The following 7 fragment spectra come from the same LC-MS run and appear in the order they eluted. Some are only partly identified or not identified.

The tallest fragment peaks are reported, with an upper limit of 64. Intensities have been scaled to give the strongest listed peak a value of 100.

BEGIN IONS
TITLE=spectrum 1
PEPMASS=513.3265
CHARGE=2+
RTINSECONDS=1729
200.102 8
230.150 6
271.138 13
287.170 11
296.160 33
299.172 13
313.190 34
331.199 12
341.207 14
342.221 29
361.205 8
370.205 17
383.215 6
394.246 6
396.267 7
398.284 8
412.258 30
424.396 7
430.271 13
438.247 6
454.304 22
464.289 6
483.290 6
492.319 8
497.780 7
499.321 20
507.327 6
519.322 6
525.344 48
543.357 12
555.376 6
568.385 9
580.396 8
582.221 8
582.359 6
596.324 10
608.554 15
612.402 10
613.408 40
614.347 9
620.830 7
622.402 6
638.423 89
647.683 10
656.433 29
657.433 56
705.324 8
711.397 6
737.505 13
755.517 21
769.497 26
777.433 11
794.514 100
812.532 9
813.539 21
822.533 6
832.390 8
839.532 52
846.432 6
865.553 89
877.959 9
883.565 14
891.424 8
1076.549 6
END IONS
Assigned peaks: y2+ +T(-h2o)K at 230.150; y3+ +T at 331.199; y4+ +V at 430.271; y5+ +I at 543.357; y6+ +I at 656.433; y7+ +V at 755.517; y8+ +G at 812.532; y9+ +A at 883.565; b4+ at 271.138; b5+ +V at 370.205; b6+ +I at 483.290; y3-H2O+ at 313.190; y4-H2O+ at 412.258; y5-H2O+ at 525.344; y6-H2O+ at 638.423; y7-H2O+ at 737.505; y8-H2O+ at 794.514; y9-H2O+ at 865.553; int(AAG) at 200.102; int(AAGV) at 299.172
Top hit: AAAGVIIVTT(-h2o)K
Est. probability: 65%
Also possible: AAAGVIIVT(-h2o)TK (prob. 25%)

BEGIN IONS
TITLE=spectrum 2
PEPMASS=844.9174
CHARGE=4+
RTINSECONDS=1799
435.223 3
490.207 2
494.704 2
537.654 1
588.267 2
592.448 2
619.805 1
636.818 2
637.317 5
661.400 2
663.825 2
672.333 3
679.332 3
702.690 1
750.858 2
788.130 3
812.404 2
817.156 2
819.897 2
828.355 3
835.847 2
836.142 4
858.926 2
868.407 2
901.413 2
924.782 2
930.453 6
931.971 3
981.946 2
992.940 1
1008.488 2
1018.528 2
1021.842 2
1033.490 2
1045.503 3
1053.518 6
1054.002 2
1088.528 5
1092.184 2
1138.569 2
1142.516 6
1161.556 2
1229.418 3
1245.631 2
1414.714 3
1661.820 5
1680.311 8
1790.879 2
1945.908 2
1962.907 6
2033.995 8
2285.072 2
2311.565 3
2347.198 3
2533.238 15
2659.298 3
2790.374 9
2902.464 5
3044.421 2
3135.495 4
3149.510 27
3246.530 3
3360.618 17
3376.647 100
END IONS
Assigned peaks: y4+ at 435.223; y6+ +LI at 661.400; y9+ +NQD at 1018.528; y14+ at 1661.820; y15+ +E at 1790.879; y18+ +ATA at 2033.995; y25+++ at 930.453; y26+ +L at 2902.464; y28+ +SC(cam) at 3149.510; y29+++ +N at 1088.528; b11++ at 636.818; b12++ +A at 672.333; b13+ +A at 1414.714; y10-NH3+ at 1138.569; y17-NH3+ at 1945.908; y18-H2O++ at 1008.488; y27-H2O+ at 3044.421; y29-NH3+ at 3246.530; b7-H2O+ at 828.355; b10-NH3+ at 1142.516; b12-NH3++ at 663.825; p+ at 3376.647
Top hit: LNSC(cam)LEEK(cam)AGLAATAESYKQHNQDLINSSK
Est. probability: 35%

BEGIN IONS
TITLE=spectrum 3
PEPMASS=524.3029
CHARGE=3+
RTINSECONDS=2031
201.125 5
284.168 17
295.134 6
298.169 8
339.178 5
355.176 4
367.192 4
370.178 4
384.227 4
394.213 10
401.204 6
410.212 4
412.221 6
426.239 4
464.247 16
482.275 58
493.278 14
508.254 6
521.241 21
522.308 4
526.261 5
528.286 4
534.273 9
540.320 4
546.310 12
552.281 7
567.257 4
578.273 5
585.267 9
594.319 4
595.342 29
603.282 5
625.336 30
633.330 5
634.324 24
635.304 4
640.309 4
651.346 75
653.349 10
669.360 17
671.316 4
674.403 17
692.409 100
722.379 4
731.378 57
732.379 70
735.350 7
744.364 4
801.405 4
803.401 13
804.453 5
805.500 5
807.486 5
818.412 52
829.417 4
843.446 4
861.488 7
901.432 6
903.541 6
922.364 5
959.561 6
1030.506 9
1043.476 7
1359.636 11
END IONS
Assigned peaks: y2+ +HK at 284.168; y4+ +PT at 482.275; y6+ +PL at 692.409; y7+ +I at 805.500; y9+ +GP at 959.561; b5+ at 412.221; b8+ +VTG at 669.360; y6-H2O+ at 674.403; y10-NH3++ at 522.308; b5-H2O+ at 394.213; b6-H2O+ at 493.278; b7-H2O+ at 594.319; b8-H2O+ at 651.346; b10-H2O+ at 861.488; a5+ at 384.227; int(PLPTH) at 546.310
Top hit: T(-h2o)TGAVVTGPIPLPTHK
Est. probability: 20%
Also possible: TT(-h2o)GAVVTGPIPLPTHK (prob. 20%)

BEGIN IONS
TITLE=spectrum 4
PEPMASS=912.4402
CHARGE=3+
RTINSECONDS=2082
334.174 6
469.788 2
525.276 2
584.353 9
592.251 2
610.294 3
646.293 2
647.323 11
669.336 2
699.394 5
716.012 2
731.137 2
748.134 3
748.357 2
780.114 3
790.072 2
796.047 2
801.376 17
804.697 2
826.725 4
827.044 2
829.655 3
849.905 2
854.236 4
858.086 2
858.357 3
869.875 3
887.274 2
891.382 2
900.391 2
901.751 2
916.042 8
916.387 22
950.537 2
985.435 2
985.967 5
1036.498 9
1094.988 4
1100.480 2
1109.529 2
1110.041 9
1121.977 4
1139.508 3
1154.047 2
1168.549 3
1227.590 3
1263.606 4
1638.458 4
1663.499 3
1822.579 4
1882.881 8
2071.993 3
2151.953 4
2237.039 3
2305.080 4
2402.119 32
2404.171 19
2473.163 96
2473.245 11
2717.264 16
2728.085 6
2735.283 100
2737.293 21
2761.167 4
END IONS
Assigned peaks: y5+ at 584.353; y12++ at 669.336; y18+ at 1882.881; y21++ +FTS at 1109.529; y22+ +S at 2305.080; y23+ +P at 2402.119; y23+++ at 801.376; y24+ +A at 2473.163; y25+++ +V at 858.086; b3+ +YVA at 334.174; b21+ at 2151.953; b6-H2O+ at 647.323; b7-H2O+ at 748.357; p+ at 2735.283
Top hit: YVAPSFTSNATSTADATDHVDPAQLR
Est. probability: 75%

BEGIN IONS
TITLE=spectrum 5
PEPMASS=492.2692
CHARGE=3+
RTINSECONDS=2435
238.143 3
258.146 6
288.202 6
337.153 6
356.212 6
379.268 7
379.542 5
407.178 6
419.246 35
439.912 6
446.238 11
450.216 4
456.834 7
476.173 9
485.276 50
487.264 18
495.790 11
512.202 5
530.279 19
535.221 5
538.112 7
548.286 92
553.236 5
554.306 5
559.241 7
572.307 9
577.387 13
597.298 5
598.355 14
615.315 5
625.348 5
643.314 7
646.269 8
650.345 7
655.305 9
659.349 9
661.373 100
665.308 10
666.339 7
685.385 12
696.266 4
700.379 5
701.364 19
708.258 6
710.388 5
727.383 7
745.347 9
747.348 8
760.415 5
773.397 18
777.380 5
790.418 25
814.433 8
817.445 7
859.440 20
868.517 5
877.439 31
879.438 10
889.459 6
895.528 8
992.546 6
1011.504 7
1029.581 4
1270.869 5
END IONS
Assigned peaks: y2+ +IR at 288.202; y3+ +M at 419.246; y4+ +E at 548.286; y5+ +L at 661.373; y6+ +E at 790.418; y7+ +S at 877.439; b4+ at 485.276; b5+ +L at 598.355; b6+ +S at 685.385; b7+ +E at 814.433; y4-H2O+ at 530.279; y6-NH3+ at 773.397; y7-H2O+ at 859.440; y8-NH3++ at 487.264; int(KE) at 258.146
Top hit: NKEILSELEMIR
Est. probability: 99%
Modified residues: none; Elemental formula: C63H111N17O21S

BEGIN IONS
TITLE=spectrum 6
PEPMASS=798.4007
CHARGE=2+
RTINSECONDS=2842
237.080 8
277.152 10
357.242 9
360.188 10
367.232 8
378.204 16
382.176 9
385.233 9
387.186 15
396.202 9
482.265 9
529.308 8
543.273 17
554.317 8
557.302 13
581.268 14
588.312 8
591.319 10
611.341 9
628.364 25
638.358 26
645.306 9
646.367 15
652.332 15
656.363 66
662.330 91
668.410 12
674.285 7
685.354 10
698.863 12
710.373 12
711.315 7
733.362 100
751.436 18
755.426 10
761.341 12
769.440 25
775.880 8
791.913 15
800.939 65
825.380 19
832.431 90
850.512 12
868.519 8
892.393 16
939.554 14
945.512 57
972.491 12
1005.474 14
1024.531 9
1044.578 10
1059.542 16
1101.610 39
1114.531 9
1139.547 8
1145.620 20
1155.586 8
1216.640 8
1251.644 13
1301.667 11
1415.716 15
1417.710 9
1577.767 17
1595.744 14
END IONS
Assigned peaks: y6+ at 761.341; y7+ +M at 892.393; y8+ +L at 1005.474; b2+ +YL at 277.152; b3+ +T at 378.204; b5+ +NV at 591.319; b8+ +LMH at 972.491; b9+ +S at 1059.542; y12-NH3+ at 1415.716; b3-H2O+ at 360.188; b10-NH3+ at 1155.586; b12-H2O++ at 698.863
Top hit: YLTNVLMHSLQNY
Est. probability: 40%
Also possible: YLTNVIMHSLQNY (prob. 40%)

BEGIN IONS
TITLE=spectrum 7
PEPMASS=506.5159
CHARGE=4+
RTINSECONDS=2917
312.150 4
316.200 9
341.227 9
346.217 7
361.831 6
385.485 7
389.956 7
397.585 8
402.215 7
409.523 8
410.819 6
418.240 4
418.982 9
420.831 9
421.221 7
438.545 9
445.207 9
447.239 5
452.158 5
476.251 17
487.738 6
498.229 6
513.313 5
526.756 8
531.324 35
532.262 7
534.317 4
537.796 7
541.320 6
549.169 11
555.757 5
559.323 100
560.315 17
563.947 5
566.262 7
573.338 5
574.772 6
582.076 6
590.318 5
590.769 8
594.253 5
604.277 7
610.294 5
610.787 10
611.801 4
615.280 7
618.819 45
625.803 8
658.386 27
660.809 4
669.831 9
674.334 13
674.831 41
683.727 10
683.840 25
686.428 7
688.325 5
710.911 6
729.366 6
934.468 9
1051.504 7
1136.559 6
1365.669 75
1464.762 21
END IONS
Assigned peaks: y5+ at 573.338; y6+ +L at 686.428; y11++ at 618.819; y12+ +E at 1365.669; y13+ +V at 1464.762; b5+ at 559.323; b6+ +V at 658.386; b10++ at 555.757; y9-NH3++ at 532.262; y11-NH3++ at 610.294; y12-H2O++ at 674.334; y12-NH3++ at 674.831; b5-H2O+ at 541.320; b11-NH3++ at 604.277; b12-NH3++ at 660.809; a5+ at 531.324
Top hit: TRTSLVEGVENILNLQAK + a calcium ion in place of two protons (+37.947 Da) (site open)
Est. probability: 40%

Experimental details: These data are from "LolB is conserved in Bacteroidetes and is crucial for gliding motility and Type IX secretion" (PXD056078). Taxon: Flavobacterium johnsoniae. Outer membrane fractions of Flavobacterium johnsoniae wild type and lolA1 or lolB1 deletion strains grown in rich CYE medium were compared by label-free proteomics. The aim was to see which outer membrane proteins and lipoproteins, especially gliding and Type IX secretion components, depend on LolA1 and LolB1. Peptides were produced with trypsin as the protease. The instrument in this experiment was timsTOF Pro.